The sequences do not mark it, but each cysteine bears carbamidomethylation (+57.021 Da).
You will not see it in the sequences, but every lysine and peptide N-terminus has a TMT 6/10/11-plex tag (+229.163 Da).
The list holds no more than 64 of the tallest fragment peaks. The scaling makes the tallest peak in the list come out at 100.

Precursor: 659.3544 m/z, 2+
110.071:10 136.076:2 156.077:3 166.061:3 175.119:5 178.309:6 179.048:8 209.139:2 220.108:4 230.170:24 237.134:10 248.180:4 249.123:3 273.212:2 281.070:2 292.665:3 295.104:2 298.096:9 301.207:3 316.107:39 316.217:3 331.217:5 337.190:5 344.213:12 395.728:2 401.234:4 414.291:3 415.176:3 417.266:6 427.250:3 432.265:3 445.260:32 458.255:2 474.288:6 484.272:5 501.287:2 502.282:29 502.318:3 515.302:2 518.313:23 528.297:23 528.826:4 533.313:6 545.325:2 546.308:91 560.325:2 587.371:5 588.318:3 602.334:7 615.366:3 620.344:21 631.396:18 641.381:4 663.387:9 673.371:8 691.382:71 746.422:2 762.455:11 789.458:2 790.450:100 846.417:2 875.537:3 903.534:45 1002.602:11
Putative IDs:
1) TTTSAVIVHC (high)
Theoretical neutral mass: 1316.6961 Da | Precursor mass error: -1.4 ppm | Intensity explained: 54% | Order taken from the database: none
Identified fragments: 110.07 = imm H, 179.05 = y1, 209.14 = int VH-CO, 230.17 = whole tag, 237.13 = int VH, 298.10 = y2-H2O, 316.11 = y2, 331.22 = b1, 415.18 = y3, 432.27 = b2, 515.30 = b3-H2O, 533.31 = b3, 602.33 = b4-H2O, 620.34 = b4, 663.39 = a5, 673.37 = b5-H2O, 691.38 = b5, 762.46 = a6, 790.45 = b6, 875.54 = a7, 903.53 = b7, 1002.60 = b8

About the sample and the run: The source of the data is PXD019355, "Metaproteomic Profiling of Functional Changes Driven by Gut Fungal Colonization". The biological material was derived from Mus musculus. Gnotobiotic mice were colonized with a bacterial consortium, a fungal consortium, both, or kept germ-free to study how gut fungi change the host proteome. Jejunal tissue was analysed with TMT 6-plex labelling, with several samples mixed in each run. Protein digestion was performed with trypsin. The spectra come from Orbitrap Fusion Lumos, and fragmentation was by HCD.